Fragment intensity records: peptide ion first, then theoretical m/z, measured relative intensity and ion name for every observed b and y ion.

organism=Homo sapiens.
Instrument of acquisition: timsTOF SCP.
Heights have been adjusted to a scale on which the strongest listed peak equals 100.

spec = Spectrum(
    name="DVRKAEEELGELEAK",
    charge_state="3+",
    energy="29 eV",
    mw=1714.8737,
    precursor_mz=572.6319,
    ms2=[(218.150, 43, "y2"), (347.193, 45, "y3"), (371.204, 45, "b3"), (380.216, 38, "y7(2+)"), (414.714, 100, "b7(2+)"), (460.277, 44, "y4"), (479.235, 42, "b8(2+)"), (499.299, 23, "b4"), (535.777, 50, "b9(2+)"), (564.288, 41, "b10(2+)"), (570.336, 46, "b5"), (589.319, 32, "y5"), (628.810, 43, "b11(2+)"), (646.341, 71, "y6"), (685.352, 44, "b12(2+)"), (699.378, 28, "b6"), (749.873, 46, "b13(2+)"), (759.425, 33, "y7"), (828.421, 34, "b7"), (888.467, 29, "y8"), (957.464, 33, "b8"), (1017.510, 17, "y9"), (1070.548, 31, "b9"), (1146.552, 19, "y10"), (1256.612, 40, "b11"), (1369.696, 4, "b12")]
)

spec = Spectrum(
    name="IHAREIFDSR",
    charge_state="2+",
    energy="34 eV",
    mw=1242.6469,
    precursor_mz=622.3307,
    ms2=[(262.151, 100, "y2"), (377.178, 4, "y3"), (478.288, 34, "b4"), (524.246, 28, "y4"), (637.330, 25, "y5"), (720.415, 22, "b6"), (867.484, 25, "b7"), (982.510, 33, "b8")]
)

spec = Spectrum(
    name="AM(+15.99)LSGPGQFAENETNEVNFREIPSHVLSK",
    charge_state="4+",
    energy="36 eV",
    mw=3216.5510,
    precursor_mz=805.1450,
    ms2=[(234.145, 76, "y2"), (332.164, 53, "b3"), (347.229, 43, "y3"), (419.196, 23, "b4"), (476.217, 33, "b5"), (573.270, 53, "b6"), (583.356, 25, "y5"), (630.292, 74, "b7"), (758.350, 41, "b8"), (763.428, 84, "y13(2+)"), (767.441, 45, "y7"), (827.949, 33, "y14(2+)"), (884.971, 67, "y15(2+)"), (905.419, 33, "b9"), (935.495, 67, "y16(2+)"), (1000.016, 67, "y17(2+)"), (1009.568, 38, "y9"), (1057.037, 100, "y18(2+)"), (1121.559, 37, "y19(2+)"), (1157.077, 70, "y20(2+)")]
)

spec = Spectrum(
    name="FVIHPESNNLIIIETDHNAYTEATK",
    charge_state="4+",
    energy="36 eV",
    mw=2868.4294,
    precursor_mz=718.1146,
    ms2=[(247.144, 48, "b2"), (248.160, 52, "y2"), (319.198, 69, "y3"), (405.711, 42, "b7(2+)"), (448.240, 46, "y4"), (497.287, 58, "b4"), (519.754, 60, "b9(2+)"), (549.288, 20, "y5"), (576.296, 56, "b10(2+)"), (625.786, 64, "y11(2+)"), (690.307, 63, "y12(2+)"), (712.351, 63, "y6"), (723.382, 20, "b6"), (746.849, 81, "y13(2+)"), (783.388, 38, "y7"), (803.391, 100, "y14(2+)"), (810.414, 13, "b7"), (859.933, 48, "y15(2+)"), (897.431, 35, "y8"), (924.457, 39, "b8"), (1034.490, 18, "y9"), (1038.500, 37, "b9"), (1149.517, 21, "y10"), (1151.584, 34, "b10"), (1250.565, 33, "y11"), (1379.607, 22, "y12")]
)

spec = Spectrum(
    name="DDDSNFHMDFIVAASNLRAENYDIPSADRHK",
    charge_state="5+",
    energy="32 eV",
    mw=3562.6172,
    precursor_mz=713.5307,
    ms2=[(346.088, 53, "b3"), (405.714, 86, "y7(2+)"), (462.257, 86, "y8(2+)"), (539.183, 60, "b9(2+)"), (612.717, 54, "b10(2+)"), (658.323, 30, "y11(2+)"), (669.259, 46, "b11(2+)"), (713.369, 6, "y6"), (718.793, 100, "b12(2+)"), (810.422, 74, "y7"), (1077.358, 13, "b9"), (1224.426, 63, "b10")]
)

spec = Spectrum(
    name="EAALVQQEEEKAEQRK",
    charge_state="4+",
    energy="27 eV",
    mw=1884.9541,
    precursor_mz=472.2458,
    ms2=[(216.140, 38, "y3(2+)"), (272.124, 38, "b3"), (385.208, 90, "b4"), (444.749, 26, "y7(2+)"), (484.277, 67, "b5"), (509.270, 25, "y8(2+)"), (573.791, 52, "y9(2+)"), (631.352, 27, "y5"), (637.820, 100, "y10(2+)"), (701.850, 64, "y11(2+)"), (728.352, 57, "b13(2+)"), (888.490, 34, "y7")]
)

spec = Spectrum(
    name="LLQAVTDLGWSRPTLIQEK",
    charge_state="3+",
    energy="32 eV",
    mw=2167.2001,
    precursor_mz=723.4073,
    ms2=[(227.175, 55, "b2"), (355.234, 47, "b3"), (426.271, 31, "b4"), (492.795, 37, "y8(2+)"), (517.298, 39, "y4"), (525.340, 42, "b5"), (536.311, 47, "y9(2+)"), (629.351, 6, "y10(2+)"), (657.862, 54, "y11(2+)"), (714.404, 31, "y12(2+)"), (769.920, 46, "b14(2+)"), (771.917, 42, "y13(2+)"), (822.441, 63, "y14(2+)"), (828.483, 18, "y7"), (854.498, 31, "b8"), (871.975, 42, "y15(2+)"), (907.494, 100, "y16(2+)"), (971.523, 31, "y17(2+)"), (1643.875, 10, "y14")]
)

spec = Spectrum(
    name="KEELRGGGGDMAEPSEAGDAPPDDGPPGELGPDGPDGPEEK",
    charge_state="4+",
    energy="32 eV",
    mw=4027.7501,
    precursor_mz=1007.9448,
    ms2=[(276.155, 26, "y2"), (520.730, 100, "y10(2+)"), (549.241, 87, "y11(2+)"), (559.272, 10, "y5"), (605.783, 39, "y12(2+)"), (665.806, 42, "b13(2+)"), (670.304, 56, "y13(2+)"), (747.341, 43, "y15(2+)"), (771.352, 11, "y7"), (795.868, 47, "y16(2+)"), (824.378, 38, "y17(2+)"), (828.373, 45, "y8"), (857.889, 68, "b17(2+)"), (943.400, 38, "y9"), (979.431, 31, "b20(2+)"), (1040.453, 35, "y10"), (1097.475, 19, "y11"), (1191.511, 27, "b24(2+)"), (1193.520, 41, "y25(2+)"), (1220.022, 52, "b25(2+)"), (1268.548, 13, "b26(2+)"), (1493.675, 30, "y15")]
)

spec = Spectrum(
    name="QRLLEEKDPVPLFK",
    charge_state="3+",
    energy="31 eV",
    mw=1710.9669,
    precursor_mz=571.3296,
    ms2=[(285.167, 38, "b2"), (294.181, 47, "y2"), (398.251, 40, "b3"), (407.265, 42, "y3"), (449.261, 75, "b7(2+)"), (504.318, 70, "y4"), (506.775, 100, "b8(2+)"), (511.335, 40, "b4"), (603.386, 20, "y5"), (604.835, 62, "b10(2+)"), (640.378, 35, "b5"), (653.362, 50, "b11(2+)"), (700.439, 48, "y6"), (709.904, 66, "b12(2+)"), (769.420, 15, "b6"), (792.461, 38, "y13(2+)"), (815.466, 34, "y7"), (1012.542, 26, "b8")]
)

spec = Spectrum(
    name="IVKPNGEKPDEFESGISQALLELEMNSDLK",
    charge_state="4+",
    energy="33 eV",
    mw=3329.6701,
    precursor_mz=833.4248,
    ms2=[(462.256, 36, "y4"), (596.300, 57, "y10(2+)"), (707.339, 57, "y6"), (814.402, 100, "b15(2+)"), (836.382, 46, "y7"), (1014.008, 35, "b19(2+)"), (1070.550, 40, "b20(2+)"), (1078.509, 29, "y9"), (1191.613, 5, "b22(2+)")]
)

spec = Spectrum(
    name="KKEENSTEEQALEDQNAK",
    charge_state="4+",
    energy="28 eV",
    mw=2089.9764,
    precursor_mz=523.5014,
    ms2=[(315.166, 28, "b5(2+)"), (332.193, 15, "y3"), (409.206, 100, "y7(2+)"), (460.251, 37, "y4"), (473.727, 59, "b8(2+)"), (515.282, 32, "b4"), (538.249, 33, "b9(2+)"), (575.278, 65, "y5"), (602.278, 64, "b10(2+)"), (629.325, 13, "b5"), (637.797, 76, "y11(2+)"), (704.321, 82, "y6"), (817.405, 41, "y7"), (888.442, 40, "y8"), (946.448, 58, "b8"), (1075.490, 37, "b9")]
)